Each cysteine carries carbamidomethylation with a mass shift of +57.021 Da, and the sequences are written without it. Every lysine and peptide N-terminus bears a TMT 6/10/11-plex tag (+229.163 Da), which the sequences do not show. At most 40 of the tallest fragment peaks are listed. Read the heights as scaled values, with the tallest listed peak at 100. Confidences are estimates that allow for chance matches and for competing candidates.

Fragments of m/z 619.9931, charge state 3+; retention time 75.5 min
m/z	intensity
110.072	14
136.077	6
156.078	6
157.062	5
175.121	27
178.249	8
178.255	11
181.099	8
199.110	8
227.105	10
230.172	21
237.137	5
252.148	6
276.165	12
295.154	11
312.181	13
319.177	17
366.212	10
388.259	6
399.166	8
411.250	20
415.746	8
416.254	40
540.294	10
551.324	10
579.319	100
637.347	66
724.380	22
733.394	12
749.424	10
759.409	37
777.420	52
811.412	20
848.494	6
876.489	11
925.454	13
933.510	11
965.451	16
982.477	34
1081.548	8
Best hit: WYPTVGNSSPEVHR
Conf.: 99%
Modified residues: only the fixed ones | Monoisotopic mass: 1856.9372 Da | Matched intensity: 88% | Bond coverage: 12 of 13 | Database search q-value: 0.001 | From protein: Fumarate reductase/succinate dehydrogenase flavoprotein domain protein (Dhaf_2507, B8FUC1) | Species: Desulfitobacterium hafniense
Labelled peaks: 110.072 -> immonium H, 136.077 -> immonium Y, 175.121 -> y1, 181.099 -> int PT-H2O, 199.110 -> int PT, 227.105 -> int PE, 230.172 -> intact tag, 237.137 -> int VH, 295.154 -> y2-NH3, 312.181 -> y2, 319.177 -> y5^2, 388.259 -> a1, 411.250 -> y3, 416.254 -> b1, 540.294 -> y4, 551.324 -> a2, 579.319 -> b2, 637.347 -> y5, 724.380 -> y6, 749.424 -> a4, 759.409 -> b4-H2O, 777.420 -> b4, 811.412 -> y7, 848.494 -> a5, 876.489 -> b5, 925.454 -> y8, 933.510 -> b6, 965.451 -> y9-NH3, 982.477 -> y9, 1081.548 -> y10

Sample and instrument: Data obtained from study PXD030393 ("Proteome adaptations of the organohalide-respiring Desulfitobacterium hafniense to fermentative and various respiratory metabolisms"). The sample was sourced from Desulfitobacterium hafniense DCB-2. Sample conditions: strain: DCB-2; material: cells; extract: OFF-Gel peptide fraction; fraction: 10. Peptides were produced with trypsin as the protease. Run on Orbitrap Fusion Lumos, fragmented with HCD.